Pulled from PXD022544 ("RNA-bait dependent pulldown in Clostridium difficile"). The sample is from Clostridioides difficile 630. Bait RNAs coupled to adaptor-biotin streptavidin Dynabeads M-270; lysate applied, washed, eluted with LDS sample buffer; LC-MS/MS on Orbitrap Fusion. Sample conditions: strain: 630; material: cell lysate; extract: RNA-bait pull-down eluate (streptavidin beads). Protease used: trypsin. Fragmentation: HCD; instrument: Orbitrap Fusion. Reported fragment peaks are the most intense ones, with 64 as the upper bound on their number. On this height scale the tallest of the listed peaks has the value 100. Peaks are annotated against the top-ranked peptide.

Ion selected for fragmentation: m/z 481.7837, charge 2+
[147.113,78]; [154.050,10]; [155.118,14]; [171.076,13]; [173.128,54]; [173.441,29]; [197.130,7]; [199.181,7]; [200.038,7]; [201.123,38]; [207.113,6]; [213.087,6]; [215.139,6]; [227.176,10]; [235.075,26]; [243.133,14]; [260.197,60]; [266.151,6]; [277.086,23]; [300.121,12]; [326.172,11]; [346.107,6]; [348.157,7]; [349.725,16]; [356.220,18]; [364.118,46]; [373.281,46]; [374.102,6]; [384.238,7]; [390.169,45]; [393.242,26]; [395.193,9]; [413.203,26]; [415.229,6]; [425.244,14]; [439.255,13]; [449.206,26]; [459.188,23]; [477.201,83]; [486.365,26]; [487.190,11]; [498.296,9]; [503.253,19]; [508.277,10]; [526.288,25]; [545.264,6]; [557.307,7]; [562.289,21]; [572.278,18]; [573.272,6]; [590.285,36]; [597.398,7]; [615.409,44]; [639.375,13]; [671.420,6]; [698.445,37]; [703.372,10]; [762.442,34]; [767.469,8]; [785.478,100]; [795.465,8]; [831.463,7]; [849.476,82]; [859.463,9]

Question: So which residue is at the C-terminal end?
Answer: Residue: lysine (K).

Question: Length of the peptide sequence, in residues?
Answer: Number of residues: 8.

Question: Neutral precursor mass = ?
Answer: In daltons, 961.553, from (m/z − 1.00728) × 2.

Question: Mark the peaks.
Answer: 785.48 is y7-CH4SO; 477.20 is b4; 849.48 is y7; 147.11 is y1; 260.20 is y2; 173.13 is a2; 364.12 is int(SM[Oxidation]E); 373.28 is y3; 390.17 is int(M[Oxidation]EI); 615.41 is y5; 201.12 is b2; 698.45 is y6-CH4SO; 590.29 is b5; 762.44 is y6; 486.37 is y4; 449.21 is a4; 413.20 is b4-CH4SO; 235.08 is int(SM[Oxidation]); 393.24 is y7-CH4SO++; 526.29 is b5-CH4SO; 277.09 is int(M[Oxidation]E); 459.19 is b4-H2O; 562.29 is a5; 503.25 is int(M[Oxidation]EII); 356.22 is int(EII); 572.28 is b5-H2O; 243.13 is int(EI); 425.24 is y7++; 639.38 is b6-CH4SO; 227.18 is int(II); 703.37 is b6; 597.40 is y5-H2O; 831.46 is y7-H2O; 199.18 is int(II-CO); 348.16 is b3; 346.11 is int(SM[Oxidation]E-H2O); 215.14 is int(EI-CO)

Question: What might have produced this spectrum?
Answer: LSM[Oxidation]EIIIK (almost certain)

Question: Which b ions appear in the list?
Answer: b2, b3, b4, b5 and b6.